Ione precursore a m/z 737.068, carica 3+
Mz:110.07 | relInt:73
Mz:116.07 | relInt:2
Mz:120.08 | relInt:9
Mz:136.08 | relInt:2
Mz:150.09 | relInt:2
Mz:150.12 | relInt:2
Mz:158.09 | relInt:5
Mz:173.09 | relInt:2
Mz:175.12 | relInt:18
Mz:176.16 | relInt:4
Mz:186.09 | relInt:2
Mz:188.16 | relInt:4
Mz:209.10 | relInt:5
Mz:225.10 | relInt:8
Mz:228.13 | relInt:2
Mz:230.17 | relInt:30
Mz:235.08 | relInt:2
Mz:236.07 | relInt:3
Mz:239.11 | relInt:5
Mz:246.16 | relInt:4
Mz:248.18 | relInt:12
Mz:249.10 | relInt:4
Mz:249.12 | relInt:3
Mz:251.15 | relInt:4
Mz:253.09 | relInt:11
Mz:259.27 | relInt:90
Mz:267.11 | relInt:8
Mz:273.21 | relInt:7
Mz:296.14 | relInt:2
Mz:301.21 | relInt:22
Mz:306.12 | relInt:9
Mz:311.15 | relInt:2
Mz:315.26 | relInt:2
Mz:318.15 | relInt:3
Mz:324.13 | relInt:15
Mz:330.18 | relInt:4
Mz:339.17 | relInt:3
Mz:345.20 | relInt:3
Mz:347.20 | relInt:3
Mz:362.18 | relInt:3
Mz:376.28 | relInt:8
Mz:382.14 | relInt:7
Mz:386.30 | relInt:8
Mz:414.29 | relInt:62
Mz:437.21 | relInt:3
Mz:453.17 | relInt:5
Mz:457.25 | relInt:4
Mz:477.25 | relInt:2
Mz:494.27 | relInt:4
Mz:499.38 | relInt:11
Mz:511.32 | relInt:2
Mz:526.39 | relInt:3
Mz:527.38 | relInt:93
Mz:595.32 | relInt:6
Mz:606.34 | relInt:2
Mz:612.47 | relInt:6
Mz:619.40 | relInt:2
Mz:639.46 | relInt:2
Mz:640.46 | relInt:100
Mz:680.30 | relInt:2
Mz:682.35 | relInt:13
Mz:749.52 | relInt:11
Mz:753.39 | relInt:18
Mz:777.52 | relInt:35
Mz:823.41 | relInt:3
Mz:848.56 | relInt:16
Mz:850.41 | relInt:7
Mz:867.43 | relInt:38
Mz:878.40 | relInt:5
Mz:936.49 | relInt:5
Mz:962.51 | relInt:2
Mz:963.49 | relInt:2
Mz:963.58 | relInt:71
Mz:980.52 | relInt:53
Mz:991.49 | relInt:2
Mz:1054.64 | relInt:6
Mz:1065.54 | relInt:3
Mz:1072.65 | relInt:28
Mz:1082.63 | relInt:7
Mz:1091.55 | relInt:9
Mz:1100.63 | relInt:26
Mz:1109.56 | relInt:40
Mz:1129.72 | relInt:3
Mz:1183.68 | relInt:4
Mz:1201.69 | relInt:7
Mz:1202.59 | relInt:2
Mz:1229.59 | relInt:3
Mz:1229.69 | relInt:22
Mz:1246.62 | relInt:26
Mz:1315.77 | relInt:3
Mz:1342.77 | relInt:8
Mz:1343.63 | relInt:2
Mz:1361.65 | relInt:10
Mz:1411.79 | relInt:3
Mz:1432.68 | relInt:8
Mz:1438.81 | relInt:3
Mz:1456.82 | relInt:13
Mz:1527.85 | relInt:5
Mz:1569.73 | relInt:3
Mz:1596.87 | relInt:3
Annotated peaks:
175.12,y1 +R
246.16,y2 +A
347.20,y3 +T
494.27,y4 +F
595.32,y5 +T
682.35,y6 +S
753.39,y7 +A
867.43,y8 +N
980.52,y9 +L
1109.56,y10 +E
1246.62,y11 +H
1361.65,y12 +D
1432.68,y13 +A
1569.73,y14 +H
301.21,b1 +(+229.16)-A
414.29,b2 +L
527.38,b3 +I
640.46,b4 +L
777.52,b5 +H
848.56,b6 +A
963.58,b7 +D
1100.63,b8 +H
1229.69,b9 +E
1342.77,b10 +L
1456.82,b11 +N
1527.85,b12 +A
158.09,y1-NH3
330.18,y3-NH3
477.25,y4-NH3
850.41,y8-NH3
962.51,y9-H2O
963.49,y9-NH3
1091.55,y10-H2O
1229.59,y11-NH3
1343.63,y12-H2O
1082.63,b8-H2O
606.34,b9-H2O 2+
1438.81,b11-H2O
1596.87,b13-H2O
273.21,a1
386.30,a2
499.38,a3
612.47,a4
749.52,a5
1072.65,a8
1201.69,a9
173.09,internal TA
186.09,internal NA
209.10,internal HA
225.10,internal DH-CO
228.13,internal LN
239.11,internal HE-CO
249.10,internal HE-H2O
249.12,internal TF
251.15,internal LH
253.09,internal DH
267.11,internal HE
324.13,internal HAD
382.14,internal DHE
437.21,internal LHAD
453.17,internal ADHE
110.07,H immonium
120.08,F immonium
230.17,whole tag
Best candidate: (+229.16)-ALILHADHELNASTFTAR, near certain
Mods: a TMT 6/10/11-plex tag on the N-terminus
Share of listed intensity explained: 83%
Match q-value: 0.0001
From protein: Citrate synthase 2 (citZ, P39120)
Residues: 176-193
Residues the ladder does not order: none

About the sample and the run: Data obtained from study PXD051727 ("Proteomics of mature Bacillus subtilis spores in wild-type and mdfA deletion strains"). Sample organism: Bacillus subtilis PY79. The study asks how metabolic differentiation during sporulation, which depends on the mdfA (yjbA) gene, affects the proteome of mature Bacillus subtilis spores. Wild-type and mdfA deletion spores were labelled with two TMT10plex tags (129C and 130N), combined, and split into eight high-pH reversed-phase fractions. Recorded for this sample: strain: PY79; material: mature spores; extract: high pH reversed-phase peptide fraction; fraction: 5. The proteins were cleaved with trypsin. Instrument used: Orbitrap Fusion.